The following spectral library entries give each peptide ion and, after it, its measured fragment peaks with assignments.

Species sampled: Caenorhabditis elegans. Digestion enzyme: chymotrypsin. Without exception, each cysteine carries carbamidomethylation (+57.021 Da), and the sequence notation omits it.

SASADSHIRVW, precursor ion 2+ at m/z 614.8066
120.081 | 43
129.102 | 76
131.081 | 48 a2
136.076 | 35
155.081 | 26
159.076 | 60 b2
159.092 | 19 immonium W
165.055 | 12
166.087 | 11
169.097 | 13
169.134 | 43
171.113 | 14
181.134 | 11
182.082 | 18
185.092 | 15
186.124 | 17
188.071 | 20
197.129 | 58
197.165 | 11
205.097 | 17 y1
210.026 | 30
215.139 | 12
216.098 | 16
226.118 | 12
226.155 | 26
228.098 | 25 b3-H2O
229.155 | 16
231.170 | 14
233.132 | 11
240.135 | 14
246.109 | 22 b3
254.150 | 34
269.126 | 12
269.161 | 13
274.103 | 17 SAD internal
297.192 | 31
325.187 | 24
328.223 | 66
333.157 | 15
380.703 | 13
384.191 | 19
385.245 | 27
455.262 | 11
456.741 | 12 y7^2+
460.268 | 27 y3
463.231 | 16 b9^2+
465.246 | 16
483.312 | 11
492.256 | 16 y8^2+
503.236 | 12
532.808 | 11
571.293 | 11 y10^2+
573.352 | 41 y4
587.361 | 11
691.349 | 10
695.415 | 12
710.413 | 26 y5
767.383 | 12
797.443 | 90 y6
912.472 | 52 y7
965.523 | 23
983.510 | 31 y8
1029.530 | 20
1070.542 | 100 y9
Confidence in the match: almost certain

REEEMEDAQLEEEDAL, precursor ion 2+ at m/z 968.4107
159.077 | 5 DA-CO internal
187.072 | 9 DA internal
195.077 | 3
200.103 | 3 AQ internal
203.139 | 6 y2
213.087 | 4
215.139 | 6 LE-CO internal
225.123 | 3 LE-H2O internal
227.066 | 4 ED-H2O internal
231.097 | 4 EE-CO internal
241.082 | 21 EE-H2O internal
243.134 | 10 LE internal
245.077 | 8 ED internal
259.093 | 12 EE internal
298.104 | 3
315.130 | 4 DAQ internal
338.099 | 3
354.167 | 3 LEE-H2O internal
356.110 | 18 EED-H2O internal
370.126 | 4
372.177 | 3 LEE internal
374.121 | 6 EED internal
402.664 | 3
415.195 | 4 b3
460.178 | 6
467.142 | 5
485.152 | 6
495.697 | 7 b8^2+
516.242 | 5 a4
544.238 | 15 b4
559.726 | 3 b9^2+
598.238 | 3
616.266 | 4 b10^2+
647.284 | 3 a5
675.278 | 11 b5
776.327 | 8 a6
804.322 | 22 b6
821.349 | 3
847.363 | 4
901.339 | 4 b7-H2O
902.321 | 10 b7-NH3
919.348 | 92 b7
940.564 | 3
962.391 | 2 a8
990.385 | 34 b8
1007.414 | 6
1073.424 | 4
1090.450 | 26 a9
1100.437 | 4 b9-H2O
1101.419 | 6 b9-NH3
1118.444 | 100 b9
1186.511 | 5
1203.534 | 39 a10
1214.506 | 4 b10-NH3
1231.529 | 31 b10
1315.552 | 3
1332.576 | 18 a11
1343.548 | 5 b11-NH3
1360.572 | 38 b11
1461.622 | 10 a12
1489.613 | 11 b12
1590.663 | 4 a13
1618.650 | 6 b13
1733.688 | 5 b14
Confidence in the match: almost certain

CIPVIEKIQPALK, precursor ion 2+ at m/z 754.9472
129.102 | 19 y1-H2O
133.043 | 5 a1
147.113 | 6 y1
155.082 | 5
155.118 | 3
161.038 | 7
166.086 | 4
169.097 | 6 PA internal
169.133 | 28 PV-CO internal
175.071 | 3
183.113 | 4
183.150 | 3
185.165 | 3
197.128 | 31 PV internal
199.180 | 3
201.106 | 7
212.140 | 3
214.119 | 3
216.098 | 6
229.101 | 6
229.155 | 3
233.150 | 7
240.134 | 4
242.150 | 5 IQ internal
246.127 | 100 a2
251.150 | 4
260.197 | 7 y2
266.151 | 3
270.145 | 7
274.122 | 13 b2
277.118 | 7
282.181 | 4 PAL internal
288.155 | 5
310.212 | 8 IPV internal
323.172 | 4
325.188 | 4
371.229 | 3 IEK internal
399.266 | 4 y7^2+
426.236 | 3
428.287 | 23 y4
438.196 | 4
439.256 | 8 PVIE internal
454.233 | 3
470.242 | 3 b4
520.332 | 6 y9^2+
524.283 | 3
538.335 | 9
551.284 | 5
556.347 | 4 y5
567.351 | 13 PVIEK internal
612.374 | 4
662.425 | 10
669.432 | 8 y6
680.435 | 12 PVIEKI internal
727.426 | 7
797.525 | 12 y7
808.495 | 11
926.568 | 12 y8
977.593 | 3
1039.652 | 21 y9
1089.662 | 4
1092.542 | 4
1138.722 | 5 y10
1235.776 | 35 y11
Confidence in the match: almost certain

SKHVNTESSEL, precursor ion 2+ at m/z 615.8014
129.102 | 33
132.102 | 31 y1
133.061 | 51
175.072 | 9
183.149 | 31
189.087 | 17
196.061 | 14
197.129 | 24
199.072 | 26
209.140 | 8
211.144 | 19
213.087 | 35
215.139 | 9
216.098 | 21
217.082 | 81
231.124 | 17
234.109 | 100
237.135 | 14
243.134 | 70 y2-H2O
286.104 | 14
312.192 | 25
335.183 | 20 b3-H2O
337.199 | 8
351.177 | 12 HVN internal
353.194 | 12 b3
414.204 | 10
434.204 | 17
444.246 | 26
452.262 | 29 b4
566.306 | 11 b5
598.259 | 9
649.342 | 9 b6-H2O
667.354 | 10 b6
669.297 | 23
686.326 | 13
688.411 | 15
702.354 | 15
712.338 | 11
726.318 | 12
730.349 | 61
742.350 | 11
752.333 | 35
760.368 | 10
770.344 | 58
778.385 | 12 b7-H2O
788.355 | 16
789.458 | 16
796.396 | 19 b7
838.409 | 9
849.391 | 8
865.417 | 16 b8-H2O
883.428 | 19 b8
912.490 | 58
934.443 | 20
940.485 | 64
952.468 | 29
967.430 | 10
970.460 | 17 b9
980.481 | 20
1008.524 | 17
1018.494 | 13
1041.533 | 13
1081.495 | 20 b10-H2O
1099.499 | 14 b10
Confidence in the match: almost certain

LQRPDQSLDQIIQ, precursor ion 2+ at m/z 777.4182
130.050 | 13 y1-NH3
133.061 | 4
147.076 | 51 y1
166.087 | 8
169.097 | 4
199.181 | 10 II-CO internal
201.124 | 6 SL internal
205.097 | 5
213.087 | 6 PD internal
217.083 | 8
227.175 | 7 II internal
228.134 | 7
231.098 | 7
242.150 | 9 b2
244.093 | 15 DQ internal
260.161 | 30 y2
277.119 | 7
312.156 | 5
316.130 | 6
328.115 | 5
341.146 | 5 PDQ internal
342.202 | 5
357.177 | 6 LDQ internal
398.251 | 17 b3
404.210 | 7 b7-H2O^2+
413.216 | 8 b7^2+
426.242 | 6
444.211 | 5 DQSL internal
449.205 | 15
455.759 | 9
460.751 | 5 b8-H2O^2+
469.758 | 10 b8^2+
518.761 | 4 b9-NH3^2+
521.083 | 9
526.779 | 5
527.272 | 23 b9^2+
534.758 | 7
535.784 | 16
591.301 | 23 b10^2+
610.333 | 25 b5
638.839 | 5 b11-H2O^2+
647.842 | 10 b11^2+
738.389 | 15 b6
784.350 | 5
807.416 | 11 b7-H2O
812.388 | 6
825.422 | 15 b7
831.449 | 7
859.442 | 7
910.508 | 11 a8
938.507 | 22 b8
940.451 | 6
955.535 | 7
1053.534 | 70 b9
1121.598 | 6
1153.600 | 9 a10
1163.582 | 5 b10-H2O
1181.592 | 100 b10
1249.646 | 5
1266.683 | 63 a11
1273.620 | 5
1294.677 | 49 b11
1379.769 | 25 a12
1407.759 | 15 b12
Confidence in the match: almost certain